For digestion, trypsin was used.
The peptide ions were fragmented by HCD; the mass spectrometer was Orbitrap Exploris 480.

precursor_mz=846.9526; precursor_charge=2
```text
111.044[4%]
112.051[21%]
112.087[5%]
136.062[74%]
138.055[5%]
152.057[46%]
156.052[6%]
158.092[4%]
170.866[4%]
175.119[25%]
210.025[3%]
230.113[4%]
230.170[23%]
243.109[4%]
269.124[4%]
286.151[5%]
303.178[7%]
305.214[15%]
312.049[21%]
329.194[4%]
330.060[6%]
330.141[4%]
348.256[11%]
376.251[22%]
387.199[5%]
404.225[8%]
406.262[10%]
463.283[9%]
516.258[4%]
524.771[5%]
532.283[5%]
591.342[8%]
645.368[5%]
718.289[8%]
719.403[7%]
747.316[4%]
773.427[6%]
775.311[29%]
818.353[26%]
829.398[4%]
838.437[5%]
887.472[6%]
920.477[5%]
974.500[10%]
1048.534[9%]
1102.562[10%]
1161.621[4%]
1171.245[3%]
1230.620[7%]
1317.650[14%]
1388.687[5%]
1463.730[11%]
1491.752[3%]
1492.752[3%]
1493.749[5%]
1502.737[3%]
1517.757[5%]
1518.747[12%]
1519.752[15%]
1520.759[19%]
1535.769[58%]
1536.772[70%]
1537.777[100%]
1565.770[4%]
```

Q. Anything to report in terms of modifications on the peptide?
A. Yes: a TMTpro tag on the N-terminus.

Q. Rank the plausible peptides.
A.
1. (tmtpro)-ASQQSNQIQTQR | almost certain

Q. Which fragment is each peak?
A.
175.119 → y1
376.251 → b1
305.214 → intact tag
1317.650 → y11
348.256 → a1
1102.562 → y9
974.500 → y8
463.283 → b2
1048.534 → b7
404.225 → y3
591.342 → b3
719.403 → b4
303.178 → y2
1230.620 → y10
887.472 → y7
773.427 → y6
645.368 → y5
532.283 → y4
838.437 → precursor-NH3++
286.151 → y2-NH3
920.477 → b6
112.087 → immonium R-NH3
387.199 → y3-NH3
1161.621 → b8
330.141 → internal QSN
158.092 → y1-NH3

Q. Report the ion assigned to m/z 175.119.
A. The ion at m/z 175.119 is y1, corresponding to the last residue (R), charge 1+.

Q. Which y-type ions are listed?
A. y1, y2, y3, y4, y5, y6, y7, y8, y9, y10 and y11.

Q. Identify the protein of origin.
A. CTD small phosphatase-like protein 2 (CTDSPL2, Q05D32), residues 8 to 19.

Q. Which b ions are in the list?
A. b1, b2, b3, b4, b6, b7 and b8.